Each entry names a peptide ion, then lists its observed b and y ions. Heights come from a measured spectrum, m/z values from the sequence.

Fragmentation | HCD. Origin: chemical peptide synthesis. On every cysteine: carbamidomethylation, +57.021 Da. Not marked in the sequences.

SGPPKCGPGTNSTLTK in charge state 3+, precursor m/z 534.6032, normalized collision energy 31
145.061/18 = b2
147.113/15 = y1
242.114/8 = b3
248.160/16 = y2
339.166/4 = b4
342.660/1 = b7++
361.245/6 = y3
459.748/12 = y9++
462.292/6 = y4
470.221/1 = b10++
488.259/2 = y10++
527.243/1 = b11++
549.324/12 = y5
568.274/2 = y11++
632.322/14 = y12++
663.367/24 = y6
680.848/100 = y13++
684.313/18 = b7
728.348/2 = b15++
729.375/53 = y14++
757.885/4 = y15++
764.415/11 = y7
821.436/19 = y8
838.388/4 = b9
918.489/5 = y9
939.435/2 = b10
975.511/7 = y10
1135.541/9 = y11

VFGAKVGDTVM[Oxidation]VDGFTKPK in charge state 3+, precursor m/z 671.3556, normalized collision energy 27
147.113/8 = y1
244.166/38 = y2
247.144/31 = b2
304.166/8 = b3
438.235/8 = b9++
446.250/15 = y8++
487.769/15 = b10++
519.768/38 = y9++
561.287/31 = b11++
569.302/8 = y10++
677.398/38 = y6
755.385/23 = y14++
774.414/15 = b8
792.425/77 = y7
819.432/15 = y15++
875.462/54 = b9
883.461/100 = y17++
891.493/38 = y8
956.995/38 = y18++
974.531/54 = b10
1038.529/46 = y9
1121.566/8 = b11

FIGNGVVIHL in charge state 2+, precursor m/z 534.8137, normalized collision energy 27
261.160/24 = b2
269.161/21 = y2
318.181/4 = b3
382.245/10 = y3
432.224/1 = b4
461.279/3 = y9++
481.313/9 = y4
580.382/3 = y5
637.403/10 = y6
751.446/6 = y7
808.468/100 = y8
921.552/6 = y9

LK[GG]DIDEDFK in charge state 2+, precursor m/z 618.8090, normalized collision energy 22
147.113/9 = y1
294.181/62 = y2
356.229/36 = b2
409.208/6 = y3
471.256/12 = b3
538.251/18 = y4
562.267/39 = y8++
584.340/8 = b4
653.278/15 = y5
699.367/18 = b5
766.362/18 = y6
828.410/6 = b6
881.389/100 = y7
943.437/57 = b7
1090.505/13 = b8
1123.527/6 = y8

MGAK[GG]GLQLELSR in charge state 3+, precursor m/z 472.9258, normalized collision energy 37
175.119/34 = y1
189.069/16 = b2
260.106/6 = b3
262.151/27 = y2
336.679/3 = b6++
375.235/62 = y3
502.244/10 = b4
504.278/90 = y4
559.266/8 = b5
579.336/2 = y9++
617.362/100 = y5
672.350/20 = b6
745.420/26 = y6
800.408/9 = b7
858.504/6 = y7
915.526/25 = y8

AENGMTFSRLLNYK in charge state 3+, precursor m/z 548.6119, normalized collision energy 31
147.113/13 = y1
201.087/35 = b2
310.176/12 = y2
315.130/2 = b3
424.219/9 = y3
447.264/4 = y7++
520.798/10 = y8++
537.303/3 = y4
571.322/33 = y9++
636.842/13 = y10++
665.353/41 = y11++
722.374/100 = y12++
786.896/13 = y13++
893.520/5 = y7
1040.589/7 = y8
1141.636/8 = y9

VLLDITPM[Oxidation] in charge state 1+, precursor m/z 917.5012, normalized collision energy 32
166.053/11 = y1
213.160/17 = b2
263.106/100 = y2
326.244/2 = b3
364.154/32 = y3
441.271/25 = b4
554.355/3 = b5
655.403/7 = b6

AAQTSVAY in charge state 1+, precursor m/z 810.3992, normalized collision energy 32
143.081/55 = b2
182.081/18 = y1
253.118/30 = y2
271.140/100 = b3
372.188/68 = b4
459.220/44 = b5
540.266/99 = y5
558.288/19 = b6
629.325/25 = b7

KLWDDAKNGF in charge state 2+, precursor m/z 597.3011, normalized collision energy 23
166.086/49 = y1
223.108/11 = y2
242.186/27 = b2
337.151/21 = y3
428.266/17 = b3
429.229/3 = b7++
476.712/3 = y8++
486.251/18 = b8++
536.283/33 = y5
543.293/30 = b4
651.310/35 = y6
658.320/31 = b5
729.357/16 = b6
766.337/35 = y7
857.452/46 = b7
952.416/100 = y8
971.495/3 = b8
1065.500/56 = y9

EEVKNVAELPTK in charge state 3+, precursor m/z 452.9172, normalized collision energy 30
147.113/12 = y1
173.110/4 = y3++
229.652/2 = y4++
248.160/14 = y2
259.092/4 = b2
345.213/100 = y3
450.227/1 = b8++
458.297/28 = y4
500.295/7 = y9++
549.830/4 = y10++
587.340/43 = y5
600.299/5 = b5
614.351/1 = y11++
658.377/29 = y6
699.367/4 = b6
757.445/3 = y7
871.488/5 = y8
899.447/1 = b8